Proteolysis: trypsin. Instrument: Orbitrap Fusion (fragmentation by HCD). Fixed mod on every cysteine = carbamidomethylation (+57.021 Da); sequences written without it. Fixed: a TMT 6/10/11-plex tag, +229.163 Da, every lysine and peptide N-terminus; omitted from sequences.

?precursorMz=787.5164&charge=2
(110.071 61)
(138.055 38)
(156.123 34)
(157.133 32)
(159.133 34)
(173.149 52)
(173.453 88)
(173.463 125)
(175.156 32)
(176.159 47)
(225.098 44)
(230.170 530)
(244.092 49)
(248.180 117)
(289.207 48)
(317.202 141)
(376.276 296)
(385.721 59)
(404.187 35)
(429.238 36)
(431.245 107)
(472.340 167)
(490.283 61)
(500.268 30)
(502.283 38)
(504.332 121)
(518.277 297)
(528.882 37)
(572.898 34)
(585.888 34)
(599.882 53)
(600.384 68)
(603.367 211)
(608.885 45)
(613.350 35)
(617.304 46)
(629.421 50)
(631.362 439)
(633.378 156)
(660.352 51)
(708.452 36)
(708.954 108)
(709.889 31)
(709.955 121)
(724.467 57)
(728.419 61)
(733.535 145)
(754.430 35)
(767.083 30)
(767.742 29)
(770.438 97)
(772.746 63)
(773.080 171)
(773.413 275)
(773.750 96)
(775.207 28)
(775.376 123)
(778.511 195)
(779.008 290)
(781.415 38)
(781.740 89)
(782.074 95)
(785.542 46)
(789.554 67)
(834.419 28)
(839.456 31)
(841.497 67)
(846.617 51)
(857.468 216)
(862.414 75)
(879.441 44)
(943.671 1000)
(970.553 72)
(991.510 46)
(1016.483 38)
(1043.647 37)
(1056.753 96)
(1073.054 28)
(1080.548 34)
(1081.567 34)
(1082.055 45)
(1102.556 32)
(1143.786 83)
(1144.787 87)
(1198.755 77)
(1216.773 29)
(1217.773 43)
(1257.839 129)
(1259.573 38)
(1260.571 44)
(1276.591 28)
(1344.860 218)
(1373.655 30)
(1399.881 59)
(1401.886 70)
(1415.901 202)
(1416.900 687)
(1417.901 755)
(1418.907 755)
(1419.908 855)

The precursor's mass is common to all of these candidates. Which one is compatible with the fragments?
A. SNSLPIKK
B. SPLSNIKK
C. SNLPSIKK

Select A (SNSLPIKK).

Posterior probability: 99%
Peaks accounted for:
  230.17 intact tag
  289.21 a1
  317.20 b1
  376.28 y1
  431.25 b2
  472.34 y4²⁺
  490.28 a3
  500.27 b3-H2O
  518.28 b3
  528.88 y5²⁺
  599.88 b7²⁺
  600.38 b7²⁺ 13C
  603.37 a4
  613.35 b4-H2O
  629.42 y7²⁺
  631.36 b4
  728.42 b5
  733.54 y2
  778.51 precursor-H2O²⁺
  779.01 precursor-NH3²⁺
  841.50 b6
  846.62 y3
  943.67 y4
  1056.75 y5
  1143.79 y6
  1144.79 y6 13C
  1198.76 b7
  1257.84 y7